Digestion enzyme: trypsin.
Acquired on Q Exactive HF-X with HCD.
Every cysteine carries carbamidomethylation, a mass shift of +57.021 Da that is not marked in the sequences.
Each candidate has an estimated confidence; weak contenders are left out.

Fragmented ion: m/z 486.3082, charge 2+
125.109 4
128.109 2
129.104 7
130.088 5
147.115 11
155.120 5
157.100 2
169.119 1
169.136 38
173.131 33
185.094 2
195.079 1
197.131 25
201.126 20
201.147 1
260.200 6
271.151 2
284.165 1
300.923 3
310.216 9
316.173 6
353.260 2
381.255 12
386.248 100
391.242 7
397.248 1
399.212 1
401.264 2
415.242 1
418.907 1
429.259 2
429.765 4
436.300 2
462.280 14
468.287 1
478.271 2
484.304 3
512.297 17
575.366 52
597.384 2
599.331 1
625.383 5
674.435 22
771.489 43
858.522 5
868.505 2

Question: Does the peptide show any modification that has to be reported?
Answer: No, nothing to report.

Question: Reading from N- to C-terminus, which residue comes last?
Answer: Lysine (K)

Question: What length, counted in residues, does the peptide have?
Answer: 9 residues long.

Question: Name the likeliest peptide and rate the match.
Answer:
1. LSPVLAMIK (0.99)

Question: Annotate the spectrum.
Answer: 129.104 (y1-H2O), 130.088 (y1-NH3), 147.115 (y1), 157.100 (internal-SP-CO), 169.136 (internal-PV-CO), 173.131 (a2), 185.094 (internal-SP), 197.131 (internal-PV), 201.126 (b2), 260.200 (y2), 284.165 (internal-SPV), 310.216 (internal-PVL), 316.173 (internal-LAM), 381.255 (internal-PVLA), 386.248 (y7^2), 391.242 (y3), 397.248 (b4), 415.242 (internal-VLAM), 429.259 (internal-LAMI), 429.765 (y8^2), 462.280 (y4), 512.297 (internal-PVLAM), 575.366 (y5), 625.383 (internal-PVLAMI), 674.435 (y6), 771.489 (y7), 858.522 (y8)

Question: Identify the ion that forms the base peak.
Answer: m/z 386.248 is due to y7^2, that is, the last 7 residues (PVLAMIK), charge 2+.